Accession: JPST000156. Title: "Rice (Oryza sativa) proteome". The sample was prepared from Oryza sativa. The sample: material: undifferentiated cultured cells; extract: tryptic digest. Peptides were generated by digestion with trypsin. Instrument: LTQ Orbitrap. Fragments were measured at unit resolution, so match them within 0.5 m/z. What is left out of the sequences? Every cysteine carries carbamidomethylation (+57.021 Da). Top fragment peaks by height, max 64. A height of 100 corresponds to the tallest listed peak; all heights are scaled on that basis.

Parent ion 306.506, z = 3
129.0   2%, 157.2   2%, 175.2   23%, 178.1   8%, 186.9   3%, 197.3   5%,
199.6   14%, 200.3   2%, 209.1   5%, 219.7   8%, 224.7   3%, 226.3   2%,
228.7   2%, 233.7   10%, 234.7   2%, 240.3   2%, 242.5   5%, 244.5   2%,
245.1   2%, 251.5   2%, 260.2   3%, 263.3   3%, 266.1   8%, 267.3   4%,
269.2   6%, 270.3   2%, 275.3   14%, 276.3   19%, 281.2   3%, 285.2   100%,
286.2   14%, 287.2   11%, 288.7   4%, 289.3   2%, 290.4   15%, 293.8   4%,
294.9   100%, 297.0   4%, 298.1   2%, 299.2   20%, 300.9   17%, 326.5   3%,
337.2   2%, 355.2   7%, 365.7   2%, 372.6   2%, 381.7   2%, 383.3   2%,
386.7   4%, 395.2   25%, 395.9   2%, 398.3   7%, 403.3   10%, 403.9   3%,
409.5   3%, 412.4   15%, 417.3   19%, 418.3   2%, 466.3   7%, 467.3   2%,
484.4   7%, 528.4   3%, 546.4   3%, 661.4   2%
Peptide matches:
- KKDEIER | 0.85
- KKDELER | 0.10
Elemental formula: C38H68N12O14 | Observed mass: 916.496 Da | Order taken from the database: K2-D3, I5-E6
Ion assignments for the leading candidate: 175.2 [y1] | 417.3 [y3] | 546.4 [y4] | 395.2 [y6²⁺] | 418.3 [y3 isotope]